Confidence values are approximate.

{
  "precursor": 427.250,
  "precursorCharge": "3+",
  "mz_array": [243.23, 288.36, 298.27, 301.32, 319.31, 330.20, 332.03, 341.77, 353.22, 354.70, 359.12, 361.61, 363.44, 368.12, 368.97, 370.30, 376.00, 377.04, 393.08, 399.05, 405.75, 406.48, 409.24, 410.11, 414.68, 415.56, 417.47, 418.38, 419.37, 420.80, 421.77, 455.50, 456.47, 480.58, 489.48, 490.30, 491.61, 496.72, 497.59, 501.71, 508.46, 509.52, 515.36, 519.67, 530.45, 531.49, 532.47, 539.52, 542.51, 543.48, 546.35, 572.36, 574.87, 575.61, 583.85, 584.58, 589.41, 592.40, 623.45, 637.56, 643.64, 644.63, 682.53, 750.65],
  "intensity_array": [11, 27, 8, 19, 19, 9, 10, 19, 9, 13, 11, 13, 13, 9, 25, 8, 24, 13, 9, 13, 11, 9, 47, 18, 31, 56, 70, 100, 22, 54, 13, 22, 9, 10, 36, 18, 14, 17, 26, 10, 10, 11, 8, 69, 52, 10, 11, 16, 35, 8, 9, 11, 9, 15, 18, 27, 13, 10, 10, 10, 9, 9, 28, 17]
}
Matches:
* LEKHELIELR 99%
Modified residues: none; Calculated monoisotopic mass: 1278.7296 Da; Intensity explained: 27%; Bond coverage: 7 of 9
Assignments: 243.23 b2, 288.36 y2, 319.31 b5++, 376.00 b6++, 417.47 y3, 455.50 y7++, 508.46 b4, 519.67 y8++, 530.45 y4, 531.49 y4 iso1, 637.56 b5, 643.64 y5, 750.65 b6

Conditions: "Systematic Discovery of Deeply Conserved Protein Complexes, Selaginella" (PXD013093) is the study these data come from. This sample is of Selaginella moellendorffii origin. Experimental condition: run type: fraction series; material: green tissue; extract: native protein extract, size exclusion chromatography; fraction: SEC fraction 03. The protease used was trypsin. What were the spectra measured on? Orbitrap Fusion Lumos. The fragment scans are low resolution (about ±0.5 m/z).